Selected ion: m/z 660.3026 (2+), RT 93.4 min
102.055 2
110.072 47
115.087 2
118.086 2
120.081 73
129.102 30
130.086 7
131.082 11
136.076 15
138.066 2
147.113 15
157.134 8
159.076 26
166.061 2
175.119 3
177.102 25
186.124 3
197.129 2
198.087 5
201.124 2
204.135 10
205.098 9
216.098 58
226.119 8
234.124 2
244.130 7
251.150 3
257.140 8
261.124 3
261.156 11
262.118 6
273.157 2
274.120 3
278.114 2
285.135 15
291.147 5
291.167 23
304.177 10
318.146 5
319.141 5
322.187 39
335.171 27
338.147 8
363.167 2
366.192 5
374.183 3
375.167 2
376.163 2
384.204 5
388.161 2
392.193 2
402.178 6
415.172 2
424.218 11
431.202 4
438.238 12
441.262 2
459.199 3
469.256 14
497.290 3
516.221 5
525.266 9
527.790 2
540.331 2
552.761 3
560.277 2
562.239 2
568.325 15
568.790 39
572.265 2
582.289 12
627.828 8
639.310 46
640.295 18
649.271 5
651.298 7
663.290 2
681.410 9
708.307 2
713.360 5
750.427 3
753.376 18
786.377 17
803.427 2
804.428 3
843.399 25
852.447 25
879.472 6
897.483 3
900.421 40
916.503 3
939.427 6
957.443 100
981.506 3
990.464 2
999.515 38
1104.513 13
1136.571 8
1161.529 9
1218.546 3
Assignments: 147.11: y1+, 204.14: y2+, 291.17: y3+, 438.24: y4+, 525.27: y5+, 582.29: y6+, 639.31: y7+, 786.38: y8+, 843.40: y9+, 900.42: y10+, 957.44: y11+, 1104.51: y12+, 552.76: y12++, 1161.53: y13+, 1218.55: y14+, 159.08: b2+, 216.10: b3+, 363.17: b4+, 129.10: y1-H2O+, 130.09: y1-NH3+, 186.12: y2-H2O+, 273.16: y3-H2O+, 939.43: y11-H2O+, 572.27: y13-H2O++, 198.09: b3-H2O+, 402.18: b5-H2O+, 459.20: b6-H2O+, 516.22: b7-H2O+, 663.29: b8-H2O+, 131.08: a2+, 335.17: a4+, 651.30: prec-H2O++, 177.10: internal GF-CO, 205.10: internal GF, 262.12: internal GGF, 319.14: internal GGFG, 120.08: imm(F)
Best hit: TGGFGGGFGGSFSGK (99%)
Chemical formula: C59H82N16O19
Precursor error: -2.7 ppm
Protein: Keratin, type II cytoskeletal 4 (KRT4, P19013)
Position in protein: 82-96
Taxon: Homo sapiens
Probable co-eluting peptide: ALHFVISEYNK, 2+, precursor 660.85. Ions: 261.16: y2+, 322.19: b3+, 424.22: y3+, 469.26: b4+, 568.33: b5+, 640.30: y5+, 681.41: b6+, 753.38: y6+, 852.45: y7+, 897.48: b8+, 999.52: y8+, 1136.57: y9+

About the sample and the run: This sample is of Homo sapiens origin. Conditions of this sample: material: stimulated saliva; extract: LysC and trypsin digest; method: nano-LC C18 reversed phase, Q Exactive HF, top12 DDA HCD. Ions fragmented via HCD.